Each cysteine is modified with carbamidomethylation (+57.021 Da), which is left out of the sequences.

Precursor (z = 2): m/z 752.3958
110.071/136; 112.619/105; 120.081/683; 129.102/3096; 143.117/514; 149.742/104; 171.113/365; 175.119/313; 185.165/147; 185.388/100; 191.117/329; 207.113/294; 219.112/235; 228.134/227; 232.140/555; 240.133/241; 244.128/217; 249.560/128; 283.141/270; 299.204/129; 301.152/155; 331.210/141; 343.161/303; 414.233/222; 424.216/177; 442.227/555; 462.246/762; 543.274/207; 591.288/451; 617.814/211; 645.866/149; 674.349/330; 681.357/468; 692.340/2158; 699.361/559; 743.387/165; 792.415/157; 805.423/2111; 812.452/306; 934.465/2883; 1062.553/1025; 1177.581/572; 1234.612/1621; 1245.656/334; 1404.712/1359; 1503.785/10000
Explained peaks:
a2 129.102
internal GI-CO 143.117
internal GI 171.113
y1 175.119
internal GIG 228.134
y2 232.140
internal DK 244.128
internal GDK 301.152
y3 331.210
internal GIGD 343.161
a5 414.233
b5-H2O 424.216
b5 442.227
y4 462.246
y5 591.288
y11(2+) 617.814
y12(2+) 674.349
b7-H2O 681.357
y6 692.340
b7 699.361
p-H2O(2+) 743.387
y7 805.423
b8 812.452
y8 934.465
y9 1062.553
y10 1177.581
y11 1234.612
y13 1404.712
p 1503.785
Candidates:
1) VGIGDKEITEMVGR: 0.99
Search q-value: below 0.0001 | Organism: Nitrososphaera viennensis | Neutral mass: 1502.777 Da

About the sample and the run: The analysed material came from Nitrososphaera viennensis EN76. Sample details: strain: EN76; material: cells; treatment: copper limitation (TETA chelator); time: 13 days; extract: TRIzol protein extract. Protein digestion was performed with trypsin. Which instrument? Q Exactive Plus. Fragments with a clear isotope pattern were recalculated as singly charged ions.